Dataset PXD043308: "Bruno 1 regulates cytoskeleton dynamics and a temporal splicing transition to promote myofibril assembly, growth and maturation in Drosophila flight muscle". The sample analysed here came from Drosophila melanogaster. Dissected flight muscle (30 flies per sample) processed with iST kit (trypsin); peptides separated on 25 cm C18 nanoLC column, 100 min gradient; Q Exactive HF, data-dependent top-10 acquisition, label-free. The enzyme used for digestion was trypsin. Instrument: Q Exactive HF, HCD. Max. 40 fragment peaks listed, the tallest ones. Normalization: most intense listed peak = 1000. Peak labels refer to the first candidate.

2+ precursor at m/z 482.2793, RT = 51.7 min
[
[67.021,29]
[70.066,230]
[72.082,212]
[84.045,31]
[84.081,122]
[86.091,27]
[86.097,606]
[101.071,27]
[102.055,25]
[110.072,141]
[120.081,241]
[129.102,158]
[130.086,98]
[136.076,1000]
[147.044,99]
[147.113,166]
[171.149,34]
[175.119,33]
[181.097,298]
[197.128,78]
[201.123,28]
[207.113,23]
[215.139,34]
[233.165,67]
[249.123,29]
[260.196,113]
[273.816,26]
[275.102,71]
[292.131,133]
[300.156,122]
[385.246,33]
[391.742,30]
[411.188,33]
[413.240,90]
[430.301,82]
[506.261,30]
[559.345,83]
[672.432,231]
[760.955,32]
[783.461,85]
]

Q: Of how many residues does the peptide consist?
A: The peptide has 8 residues.

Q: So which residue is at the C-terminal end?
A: K (lysine).

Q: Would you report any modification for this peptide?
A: No modification to report.

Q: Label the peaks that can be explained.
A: immonium E-H2O (84.045), immonium K-NH3 (84.081), immonium L/I (86.097), immonium Q (101.071), immonium E (102.055), y1-H2O (129.102), y1-NH3 (130.086), immonium Y (136.076), y1 (147.113), y2 (260.196), b2-NH3 (275.102), b2 (292.131), internal IEG (300.156), y7-H2O++ (391.742), internal IEGI (413.240), y4 (430.301), y5 (559.345), y6 (672.432), y7-NH3 (783.461)

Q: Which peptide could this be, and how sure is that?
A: YQIEGIIK
Match confidence: near certain
Not ruled out: none close